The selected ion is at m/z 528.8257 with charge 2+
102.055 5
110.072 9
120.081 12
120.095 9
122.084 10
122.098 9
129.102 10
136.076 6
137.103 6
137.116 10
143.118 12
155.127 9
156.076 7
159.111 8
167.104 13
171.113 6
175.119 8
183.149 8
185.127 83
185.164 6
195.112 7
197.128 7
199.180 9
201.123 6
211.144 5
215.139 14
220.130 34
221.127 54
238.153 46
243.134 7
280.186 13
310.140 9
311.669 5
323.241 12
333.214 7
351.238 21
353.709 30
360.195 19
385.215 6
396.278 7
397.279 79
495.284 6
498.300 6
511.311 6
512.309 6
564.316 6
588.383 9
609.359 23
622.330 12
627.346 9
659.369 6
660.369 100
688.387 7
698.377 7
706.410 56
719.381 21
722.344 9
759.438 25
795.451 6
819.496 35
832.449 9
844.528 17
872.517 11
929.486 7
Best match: AR(+10)LPPDVLR(+10)
Certainty: confident
Molecular formula: C34[13C]12H81N7[15N]8O12
Calculated mass: 1055.6355 Da
Precursor mass error: +1.3 ppm
Matched intensity: 61%
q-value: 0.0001
Protein match: DNA-dependent protein kinase catalytic subunit (PRKDC, P78527)
Residues: 2914-2922
Taxon: Homo sapiens
Precursor neutral mass: 1055.637 Da
Residues the ladder does not order: A1-R2
Matched peaks: 185.127 [y1] | 397.279 [y3] | 512.309 [y4] | 609.359 [y5] | 706.410 [y6] | 353.709 [y6 2+] | 819.496 [y7] | 238.153 [b2] | 351.238 [b3] | 660.369 [b6] | 759.438 [b7] | 872.517 [b8] | 495.284 [y4-NH3] | 221.127 [b2-NH3] | 323.241 [a3] | 844.528 [a8] | 183.149 [internal LP-CO] | 195.112 [internal PP] | 211.144 [internal LP] | 310.140 [internal PPD]

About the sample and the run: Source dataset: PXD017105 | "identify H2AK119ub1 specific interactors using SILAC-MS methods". The sample derives from Homo sapiens. Sample details: strain: HEK293T; material: nuclear extract pull-down; extract: mononucleosome pull-down, in-gel digest; bait: H2AK119ub1 mononucleosome and unmodified H2A mononucleosome mixed. The digestion used trypsin. Setup: Q Exactive, HCD.